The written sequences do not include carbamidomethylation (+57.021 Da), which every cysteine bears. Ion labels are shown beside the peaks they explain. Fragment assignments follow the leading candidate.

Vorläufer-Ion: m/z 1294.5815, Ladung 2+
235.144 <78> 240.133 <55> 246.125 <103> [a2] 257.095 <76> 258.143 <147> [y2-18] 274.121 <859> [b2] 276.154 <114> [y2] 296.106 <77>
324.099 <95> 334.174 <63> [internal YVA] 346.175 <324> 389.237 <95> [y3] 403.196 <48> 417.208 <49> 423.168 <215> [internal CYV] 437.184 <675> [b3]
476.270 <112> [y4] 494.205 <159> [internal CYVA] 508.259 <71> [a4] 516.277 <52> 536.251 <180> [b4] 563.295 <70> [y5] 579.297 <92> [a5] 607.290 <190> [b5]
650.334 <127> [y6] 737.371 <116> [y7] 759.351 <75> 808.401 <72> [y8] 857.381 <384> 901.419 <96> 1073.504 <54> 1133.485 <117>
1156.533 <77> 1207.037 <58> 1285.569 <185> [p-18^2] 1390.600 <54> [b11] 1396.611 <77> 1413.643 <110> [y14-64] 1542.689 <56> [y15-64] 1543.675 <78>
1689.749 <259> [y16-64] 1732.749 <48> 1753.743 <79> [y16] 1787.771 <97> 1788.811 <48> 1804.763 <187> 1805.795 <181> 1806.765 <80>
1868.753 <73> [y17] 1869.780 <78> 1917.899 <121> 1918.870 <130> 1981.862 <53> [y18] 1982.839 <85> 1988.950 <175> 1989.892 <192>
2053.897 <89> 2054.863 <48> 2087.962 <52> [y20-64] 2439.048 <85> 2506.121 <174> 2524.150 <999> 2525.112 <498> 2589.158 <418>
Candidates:
1. LCYVALDFEQEM(+15.99)ATAASSSSLEK, carrying a sodium ion in place of a proton (+21.982 Da) at an undetermined site (fairly high, 90%)
Precursor neutral mass: 2587.148 Da

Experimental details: Origin (species): Rattus norvegicus. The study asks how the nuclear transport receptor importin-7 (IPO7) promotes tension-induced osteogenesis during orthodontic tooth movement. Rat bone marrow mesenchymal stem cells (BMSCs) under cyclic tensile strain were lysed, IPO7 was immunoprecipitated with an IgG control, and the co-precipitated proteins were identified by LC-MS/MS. The sample: material: bone marrow mesenchymal stem cells (lysate); pull-down: anti-IPO7 antibody; extract: immunoprecipitate. Proteolysis was carried out with trypsin. Measurements were performed with Q Exactive as the instrument. Where isotope peaks gave a fragment's charge, it was converted to its singly charged m/z.